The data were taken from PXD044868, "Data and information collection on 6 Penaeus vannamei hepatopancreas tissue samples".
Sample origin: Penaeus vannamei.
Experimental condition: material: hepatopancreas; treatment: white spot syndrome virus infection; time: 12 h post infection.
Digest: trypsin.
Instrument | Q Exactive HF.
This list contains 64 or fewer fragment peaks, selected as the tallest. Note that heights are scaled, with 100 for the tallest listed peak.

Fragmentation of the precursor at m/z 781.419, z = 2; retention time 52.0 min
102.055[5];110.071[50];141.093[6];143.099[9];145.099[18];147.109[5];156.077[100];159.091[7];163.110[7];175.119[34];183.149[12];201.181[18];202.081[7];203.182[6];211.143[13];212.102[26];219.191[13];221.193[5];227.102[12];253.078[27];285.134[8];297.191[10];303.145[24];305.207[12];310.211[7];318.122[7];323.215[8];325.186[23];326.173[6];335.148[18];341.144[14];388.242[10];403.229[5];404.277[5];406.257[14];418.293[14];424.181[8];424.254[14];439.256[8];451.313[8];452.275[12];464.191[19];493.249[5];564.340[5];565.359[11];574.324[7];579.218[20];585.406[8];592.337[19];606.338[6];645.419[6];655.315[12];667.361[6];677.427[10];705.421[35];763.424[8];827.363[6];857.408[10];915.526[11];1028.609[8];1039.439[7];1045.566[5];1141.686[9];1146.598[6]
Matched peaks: y1+ +H 156.08; y2+ +F 303.15; y8+ 857.41; b1+ +(+304.21)-T 406.26; b2+ +W 592.34; b3+ +L 705.42; b7+ 1045.57; b8+ +T 1146.60; y2-H2O+ 285.13; b2-H2O+ 574.32; a2+ 564.34; a3+ 677.43; int. PAGD 341.14; immonium H 110.07; immonium W 159.09
Putative peptide: (+304.21)-TWLPAGDTLFH
Est. probability: 0.99
Calculated mass: 1560.8243 Da | Explained intensity: 37% | Cleavages seen: 7 of 10 | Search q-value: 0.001 | Observed mass: 1560.823 Da | Residues the ladder does not order: P4-D7